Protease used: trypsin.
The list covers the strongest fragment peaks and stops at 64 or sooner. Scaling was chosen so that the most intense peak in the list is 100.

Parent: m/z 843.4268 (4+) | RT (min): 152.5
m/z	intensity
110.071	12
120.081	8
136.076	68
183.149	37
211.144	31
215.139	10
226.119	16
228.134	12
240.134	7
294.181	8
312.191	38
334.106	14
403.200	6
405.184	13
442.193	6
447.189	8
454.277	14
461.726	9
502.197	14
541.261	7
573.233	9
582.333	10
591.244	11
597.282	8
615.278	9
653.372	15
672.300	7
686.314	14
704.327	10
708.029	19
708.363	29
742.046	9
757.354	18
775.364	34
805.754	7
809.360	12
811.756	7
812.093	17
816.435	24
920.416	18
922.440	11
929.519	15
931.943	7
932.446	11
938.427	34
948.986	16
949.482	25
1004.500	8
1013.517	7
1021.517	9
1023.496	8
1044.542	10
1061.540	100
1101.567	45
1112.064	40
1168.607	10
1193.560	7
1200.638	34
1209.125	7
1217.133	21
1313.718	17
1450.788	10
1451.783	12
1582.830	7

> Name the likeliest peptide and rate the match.
1. ASVDM[Oxidation]AIAYPITPQSEVMHLVGDIYAQGHIK: near certain

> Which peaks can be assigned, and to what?
y4: 454.277
y5: 582.333
y6: 653.372
y7: 816.435
y8: 929.519
y9: 1044.542
y10: 1101.567
y11: 1200.638
y12: 1313.718
y13: 1450.788
y17²⁺: 948.986
y19²⁺: 1061.540
y19³⁺: 708.029
y20²⁺: 1112.064
y21²⁺: 1168.607
y22²⁺: 1217.133
y22³⁺: 811.756
b6: 591.244
b7: 704.327
b8: 775.364
b9: 938.427
y18-NH3²⁺: 1004.500
b3-H2O: 240.134
b5-H2O: 502.197
b6-H2O: 573.233
b7-H2O: 686.314
b8-H2O: 757.354
b9-H2O: 920.416
internal PI-CO: 183.149
internal PI: 211.144
internal IT: 215.139
internal PQ: 226.119
internal PIT-H2O: 294.181
internal PIT: 312.191
internal DM[Oxidation]A: 334.106
internal M[Oxidation]AIA: 403.200
internal PQSE: 442.193
internal DM[Oxidation]AI: 447.189
internal PQSEV: 541.261
internal PQSEVM: 672.300
imm H: 110.071
imm Y: 136.076
y19³⁺ M+1: 708.363
y22³⁺ M+1: 812.093
y17²⁺ M+1: 949.482
y13 M+1: 1451.783

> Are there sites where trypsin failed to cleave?
No site was missed.

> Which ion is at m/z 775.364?
The identity of the m/z 775.364 peak is b8: the first 8 residues (ASVDMAIA), charge 1+.

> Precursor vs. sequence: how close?
Since the calculated m/z is 843.4257, the error works out to +1.3 ppm.

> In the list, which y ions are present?
y4, y5, y6, y7, y8, y9, y10, y11, y12, y13, y17, y19, y20, y21 and y22.